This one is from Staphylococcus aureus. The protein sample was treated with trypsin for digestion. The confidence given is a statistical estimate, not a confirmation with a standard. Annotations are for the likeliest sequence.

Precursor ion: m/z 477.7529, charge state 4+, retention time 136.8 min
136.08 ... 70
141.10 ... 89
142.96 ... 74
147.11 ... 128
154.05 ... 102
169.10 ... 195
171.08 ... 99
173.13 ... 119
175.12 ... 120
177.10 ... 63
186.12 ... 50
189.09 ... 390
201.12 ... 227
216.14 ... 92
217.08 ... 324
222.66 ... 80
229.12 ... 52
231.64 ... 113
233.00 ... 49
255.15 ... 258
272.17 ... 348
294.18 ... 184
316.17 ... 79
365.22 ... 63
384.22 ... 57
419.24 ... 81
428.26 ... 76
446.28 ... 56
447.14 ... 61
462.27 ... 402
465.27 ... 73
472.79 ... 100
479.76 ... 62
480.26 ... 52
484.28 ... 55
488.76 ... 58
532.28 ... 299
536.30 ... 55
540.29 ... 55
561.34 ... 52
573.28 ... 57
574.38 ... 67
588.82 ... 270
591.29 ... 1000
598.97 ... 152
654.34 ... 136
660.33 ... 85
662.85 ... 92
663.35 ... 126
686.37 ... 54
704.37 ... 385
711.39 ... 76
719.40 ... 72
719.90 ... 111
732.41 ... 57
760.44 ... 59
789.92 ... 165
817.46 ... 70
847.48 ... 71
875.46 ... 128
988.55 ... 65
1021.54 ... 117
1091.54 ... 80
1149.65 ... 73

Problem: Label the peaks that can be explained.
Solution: 175.12 y1 +R; 272.17 y2 +P; 419.24 y3 +F; 591.29 y5 +DG; 704.37 y6 +L; 817.46 y7 +L; 1021.54 y9 +GF; 1149.65 y10 +K; 732.41 y13^2+ +DAK; 789.92 y14^2+ +D; 598.97 y16^3+ +SE; 201.12 b2 +IS; 1091.54 b10; 255.15 y2-17; 573.28 y5-18; 686.37 y6-18; 173.13 a2; 446.28 internal KGFL; 447.14 internal SEDD

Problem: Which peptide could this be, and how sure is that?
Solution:
* ISEDDAKKGFLLDGFPR | 99%

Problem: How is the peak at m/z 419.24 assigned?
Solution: Peak at m/z 419.24, assigned y3: the last 3 residues (FPR), charge 1+.

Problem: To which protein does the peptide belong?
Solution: Adenylate kinase (adk, P65201), residues 72 to 88.

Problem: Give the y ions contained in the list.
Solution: y1, y2, y3, y5, y6, y7, y9, y10, y13, y14 and y16.

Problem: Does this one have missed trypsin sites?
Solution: The chain stayed uncut after K7 and K8, which makes 2.